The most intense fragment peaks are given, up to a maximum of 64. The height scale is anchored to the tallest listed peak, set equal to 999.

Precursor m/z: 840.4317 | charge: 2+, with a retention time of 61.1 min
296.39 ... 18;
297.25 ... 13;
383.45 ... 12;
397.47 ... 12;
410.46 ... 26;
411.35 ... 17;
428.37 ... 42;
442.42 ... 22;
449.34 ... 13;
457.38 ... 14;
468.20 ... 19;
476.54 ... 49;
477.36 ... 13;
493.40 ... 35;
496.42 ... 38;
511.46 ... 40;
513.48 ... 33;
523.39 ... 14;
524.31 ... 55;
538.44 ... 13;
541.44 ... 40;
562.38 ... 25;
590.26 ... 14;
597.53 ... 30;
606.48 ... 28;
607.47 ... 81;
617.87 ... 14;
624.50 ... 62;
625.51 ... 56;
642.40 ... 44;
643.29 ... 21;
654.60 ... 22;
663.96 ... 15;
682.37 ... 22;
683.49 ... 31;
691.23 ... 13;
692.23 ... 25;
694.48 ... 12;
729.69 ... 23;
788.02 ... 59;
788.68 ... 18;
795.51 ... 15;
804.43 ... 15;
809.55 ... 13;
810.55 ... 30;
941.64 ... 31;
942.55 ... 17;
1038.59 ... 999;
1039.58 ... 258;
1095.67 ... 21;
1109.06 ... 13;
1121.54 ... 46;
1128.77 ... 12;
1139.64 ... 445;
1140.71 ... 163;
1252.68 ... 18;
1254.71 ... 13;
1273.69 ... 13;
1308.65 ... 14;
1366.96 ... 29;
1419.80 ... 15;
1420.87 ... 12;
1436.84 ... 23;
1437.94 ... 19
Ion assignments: 410.46 = b_4-H2O, 428.37 = b_4, 513.48 = a_5, 524.31 = b_5-NH3, 541.44 = b_5, 624.50 = b_6-H2O, 642.40 = b_6, 643.29 = b_6 isotope, 682.37 = y_5, 941.64 = y_8, 942.55 = y_8 isotope, 1038.59 = y_9, 1039.58 = y_9 isotope, 1121.54 = y_10-H2O, 1139.64 = y_10, 1140.71 = y_10 isotope, 1436.84 = b_13, 1437.94 = b_13 isotope
Interpretation: LSLNITPSGDFYQPK - 99%
Calculated monoisotopic mass: 1678.8566 Da; Matched intensity: 69%; Backbone bonds with an ion: 6 of 14; From protein: Discs large 5, isoform A (Dlg5, Q9VKG8); Residues: 885-899; Neutral mass: 1678.849 Da

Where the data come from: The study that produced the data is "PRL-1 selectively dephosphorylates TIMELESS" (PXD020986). Derived from Drosophila melanogaster. The sample: strain: S2; material: cells, immunoprecipitated gel band. The digestion used trypsin. These are CID spectra acquired on LTQ Orbitrap Elite. Fragments were measured at unit resolution, so match them within 0.5 m/z.